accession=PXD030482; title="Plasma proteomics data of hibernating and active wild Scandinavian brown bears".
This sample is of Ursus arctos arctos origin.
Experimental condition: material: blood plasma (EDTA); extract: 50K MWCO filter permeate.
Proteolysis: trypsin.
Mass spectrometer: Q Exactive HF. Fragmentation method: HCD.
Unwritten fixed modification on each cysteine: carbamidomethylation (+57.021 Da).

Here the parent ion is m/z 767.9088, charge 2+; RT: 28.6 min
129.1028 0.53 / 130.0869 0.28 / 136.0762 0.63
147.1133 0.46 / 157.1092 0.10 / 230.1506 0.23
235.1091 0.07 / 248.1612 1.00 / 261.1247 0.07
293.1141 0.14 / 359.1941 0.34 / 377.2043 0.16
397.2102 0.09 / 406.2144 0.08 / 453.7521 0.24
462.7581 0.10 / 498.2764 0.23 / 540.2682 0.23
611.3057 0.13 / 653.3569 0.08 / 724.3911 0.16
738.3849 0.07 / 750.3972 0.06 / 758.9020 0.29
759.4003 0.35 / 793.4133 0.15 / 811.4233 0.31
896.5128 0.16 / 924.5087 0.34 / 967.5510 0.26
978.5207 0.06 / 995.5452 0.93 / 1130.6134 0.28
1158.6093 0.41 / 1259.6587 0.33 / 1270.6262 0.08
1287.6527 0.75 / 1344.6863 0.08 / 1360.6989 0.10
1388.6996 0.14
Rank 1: RPWNVASLAYETK
Probability correct: 0.99
Also possible: none in contention
Modified residues: none | Calculated mass: 1533.7940 Da | Error: +5.9 ppm | Precursor neutral mass: 1533.803 Da
Annotation: 248.1612 -> y2, 995.5452 -> b9, 1287.6527 -> b11, 136.0762 -> imm(Y), 129.1028 -> y1-H2O, 147.1133 -> y1, 1158.6093 -> b10, 759.4003 -> precursor-NH3++, 359.1941 -> y3-H2O, 924.5087 -> b8, 1259.6587 -> a11, 811.4233 -> b7, 758.9020 -> precursor-H2O++, 1130.6134 -> a10, 130.0869 -> y1-NH3, 967.5510 -> a9, 453.7521 -> b8-H2O++, 498.2764 -> b9++, 230.1506 -> y2-H2O, 540.2682 -> y4, 377.2043 -> y3, 896.5128 -> a8, 724.3911 -> b6, 793.4133 -> b7-H2O, 1388.6996 -> b12, 293.1141 -> YE internal, 611.3057 -> y5, 1360.6989 -> y12-H2O, 462.7581 -> b8++, 397.2102 -> b7-H2O++, 1270.6262 -> b11-NH3, 406.2144 -> b7++, 653.3569 -> b5, 235.1091 -> AY internal, 978.5207 -> b9-NH3